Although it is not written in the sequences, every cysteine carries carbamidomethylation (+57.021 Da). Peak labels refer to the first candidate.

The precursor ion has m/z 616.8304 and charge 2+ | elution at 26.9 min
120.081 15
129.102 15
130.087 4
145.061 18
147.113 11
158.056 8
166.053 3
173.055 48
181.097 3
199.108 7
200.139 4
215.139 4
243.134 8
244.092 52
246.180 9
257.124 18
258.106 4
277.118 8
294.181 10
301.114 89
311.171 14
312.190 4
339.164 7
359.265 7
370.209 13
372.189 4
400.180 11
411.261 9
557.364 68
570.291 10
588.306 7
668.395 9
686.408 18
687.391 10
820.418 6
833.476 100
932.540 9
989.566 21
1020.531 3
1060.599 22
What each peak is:
mz,ion
147.113,y1
246.180,y2
359.265,y3
557.364,y5
686.408,y6
833.476,y7
932.540,y8
989.566,y9
1060.599,y10
173.055,b1
244.092,b2
301.114,b3
400.180,b4
129.102,y1-H2O
130.087,y1-NH3
668.395,y6-H2O
145.061,a1
372.189,a4
181.097,PT-H2O internal
199.108,PT internal
215.139,TI internal
277.118,FE internal
294.181,PTI-H2O internal
312.190,PTI internal
411.261,PTIV internal
120.081,F immonium
Call: (+43.01)-Q(+0.98)AGVFEPTIVK
Confidence: 99%
Mods: carbamylation on the N-terminus and deamidation on Q1
Molecular formula: C56H89N13O18
Calculated mass: 1231.6449 Da
Matched intensity: 83%
Protein match: T-complex protein 1 subunit alpha (TCP1, P17987)
Location: 500-510
Taxon: Homo sapiens
Observed mass: 1231.646 Da
Stretches of unproven order: P7-T8

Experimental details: Sample organism: Homo sapiens. Experimental condition: run type: fraction series; strain: HEK293; material: cells; fraction: 05. The sample was digested using trypsin. These are HCD spectra.